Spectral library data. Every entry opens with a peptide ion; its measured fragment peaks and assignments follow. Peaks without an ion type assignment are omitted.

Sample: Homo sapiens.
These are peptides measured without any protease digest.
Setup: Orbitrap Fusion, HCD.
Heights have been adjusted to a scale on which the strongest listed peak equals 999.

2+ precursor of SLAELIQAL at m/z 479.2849
{84.0443, 103} E-18 immonium
{86.0963, 999} L/I immonium
{101.0708, 102} Q immonium
{132.1019, 481} y1
{173.0922, 23} internal-AE-28
{173.1285, 370} a2
{185.1285, 50} y2-18
{199.1807, 59} internal-LI-28
{200.1032, 27} internal-QA
{201.0871, 123} internal-AE
{201.1235, 242} b2
{203.1391, 282} y2
{215.1392, 36} internal-EL-28
{227.1757, 39} internal-LI
{242.1501, 54} internal-IQ
{243.1340, 32} internal-EL
{254.1500, 35} b3-18
{272.1608, 109} b3
{313.1874, 82} y3-18
{314.1713, 153} y3-17
{331.1979, 118} y3
{355.2344, 22} internal-LIQ
{373.2083, 24} a4
{383.1927, 73} b4-18
{401.2035, 131} b4
{427.2552, 39} y4-17
{444.2820, 56} y4
{486.2926, 39} a5
{496.2767, 105} b5-18
{514.2876, 179} b5
{557.3654, 35} y5
{599.3769, 27} a6
{609.3606, 57} b6-18
{627.3708, 154} b6
{737.4188, 19} b7-18
{755.4288, 132} b7
{757.4445, 51} y7
{808.4567, 33} b8-18
{826.4669, 167} b8
Probability correct: 99%

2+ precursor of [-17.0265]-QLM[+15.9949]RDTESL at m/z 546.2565
{84.0450, 109} a1
{86.0970, 640} L/I immonium
{102.0557, 94} E immonium
{132.1030, 475} y1
{197.1303, 73} a2
{201.1253, 83} y2-18
{219.1361, 626} y2
{330.1695, 28} y3-18
{363.6696, 39} b6-18^2
{372.1628, 73} b3
{372.6748, 47} b6^2
{428.1919, 69} b7-18^2
{437.1972, 57} b7^2
{464.2663, 44} b4-64
{471.7082, 101} b8-18^2
{480.7135, 144} b8^2
{537.2563, 293} p-18^2
{579.2949, 103} b5-64
{643.2943, 89} b5
{680.3438, 59} b6-64
{716.3480, 38} a6
{720.3598, 38} y6
{726.3336, 60} b6-18
{744.3428, 206} b6
{809.3873, 210} b7-64
{845.3897, 62} a7
{873.3864, 999} b7
{896.4207, 80} b8-64
{932.4223, 32} a8
{942.4084, 214} b8-18
{960.4191, 463} b8
Probability correct: 99%

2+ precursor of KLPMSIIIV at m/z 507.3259
{84.0806, 117} K-17 immonium
{86.0962, 999} L/I immonium
{118.0861, 273} y1
{173.1284, 118} internal-SI-28
{199.1805, 36} internal-II-28
{201.1057, 27} internal-PM-28
{201.1234, 64} internal-SI
{227.1755, 35} internal-II
{229.1006, 49} internal-PM
{231.1704, 196} y2
{242.1861, 24} b2
{298.1222, 81} internal-PMS-18
{316.1329, 97} internal-PMS
{392.2440, 99} b7^2
{429.2168, 132} internal-LPMS
{448.7859, 148} b8^2
{498.3177, 25} p-18^2
{542.3017, 97} internal-PMSII
{557.3118, 24} b5
{642.4010, 32} a6
{652.3859, 26} b6-18
{655.3853, 28} internal-PMSIII
{670.3955, 158} b6
{755.4844, 52} a7
{765.4683, 36} b7-18
{766.4561, 22} b7-17
{772.4655, 27} y7
{783.4799, 490} b7
{896.5640, 247} b8
Probability correct: 99%

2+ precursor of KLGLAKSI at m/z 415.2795
{84.0807, 999} K-17 immonium
{86.0964, 363} L/I immonium
{101.1073, 49} a1
{132.1019, 73} y1
{201.1235, 38} y2-18
{214.1914, 19} a2
{219.1341, 112} y2
{224.1759, 27} b2-18
{225.1600, 21} b2-17
{242.1503, 35} internal-GLA
{242.1865, 30} b2
{282.1815, 16} b3-17
{284.1970, 60} internal-LGL
{287.1715, 11} internal-AKS
{340.7266, 17} b7-18^2
{347.2292, 62} y3
{349.7321, 24} b7^2
{355.2343, 32} internal-LGLA
{370.2452, 37} internal-GLAK
{384.2974, 23} a4
{406.2741, 37} p-18^2
{406.7671, 69} p-17^2
{412.2925, 18} b4
{418.2663, 32} y4
{455.3342, 27} a5
{466.3019, 13} b5-17
{483.3289, 57} b5
{570.3613, 47} y6-18
{588.3716, 133} y6
{611.4240, 82} b6
{698.4554, 17} b7
{701.4547, 101} y7
Probability correct: 99%

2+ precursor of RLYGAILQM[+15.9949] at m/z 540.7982
{84.0442, 135} Q-17 immonium
{86.0963, 627} L/I immonium
{101.0708, 104} Q immonium
{136.0756, 55} Y immonium
{166.0532, 789} y1
{199.1806, 98} internal-IL-28
{227.1754, 81} internal-IL
{242.1501, 122} internal-LQ
{253.1659, 42} b2-17
{270.1926, 54} b2
{276.1014, 272} y2-18
{277.0854, 328} y2-17
{294.1121, 347} y2
{390.1697, 52} y3-17
{394.2450, 57} b7^2
{407.1963, 279} y3
{433.2561, 55} b3
{458.2746, 40} b8^2
{473.2516, 35} b4-17
{490.2771, 80} b4
{508.7991, 32} p-64^2
{520.2806, 93} y4
{531.7908, 36} p-18^2
{532.2834, 132} p-17^2
{533.3199, 221} a5
{544.2891, 93} b5-17
{561.3148, 475} b5
{646.4034, 596} a6
{648.3395, 31} y6
{657.3741, 34} b6-17
{674.3983, 999} b6
{759.4871, 423} a7
{787.4817, 951} b7
{811.3995, 33} y7
{887.5453, 177} a8
{915.5400, 823} b8
Probability correct: 99%